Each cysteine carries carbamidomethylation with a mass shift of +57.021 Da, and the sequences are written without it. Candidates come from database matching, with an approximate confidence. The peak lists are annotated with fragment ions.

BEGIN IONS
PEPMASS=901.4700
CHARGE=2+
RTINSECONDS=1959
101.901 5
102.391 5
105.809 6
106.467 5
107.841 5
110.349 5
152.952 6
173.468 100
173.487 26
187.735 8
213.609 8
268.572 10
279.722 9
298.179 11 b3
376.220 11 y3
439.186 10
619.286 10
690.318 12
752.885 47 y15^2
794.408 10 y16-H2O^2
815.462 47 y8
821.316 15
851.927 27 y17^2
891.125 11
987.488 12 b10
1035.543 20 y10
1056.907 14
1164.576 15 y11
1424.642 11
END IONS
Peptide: VPTPTAAEGYPAGTITQK (prob. 90%)
Chemical formula: C80H128N20O27
Monoisotopic mass: 1800.9258 Da
Matched intensity: 41%
Measured neutral mass: 1800.925 Da
Residues whose order the peaks leave open: P2-T3, P4-A7, G9-Y10, P11-I15, T16-K18

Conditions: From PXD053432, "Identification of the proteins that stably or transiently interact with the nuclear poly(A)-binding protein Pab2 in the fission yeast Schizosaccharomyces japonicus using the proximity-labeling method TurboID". Source species: Schizosaccharomyces japonicus. Cells lysed in RIPA buffer; biotinylated proteins captured on streptavidin beads, trypsin-digested, desalted on SOLAµ plates; label-free nanoLC-MS/MS (Easy-nLC 1200, 60-min C18 gradient) on Orbitrap Fusion; MaxQuant search. Recorded for this sample: material: vegetative cells; genotype: parental strain (untagged); treatment: no bait (parental control); extract: streptavidin enrichment of biotinylated proteins. The proteins had been digested by trypsin. These are HCD spectra acquired on Orbitrap Fusion.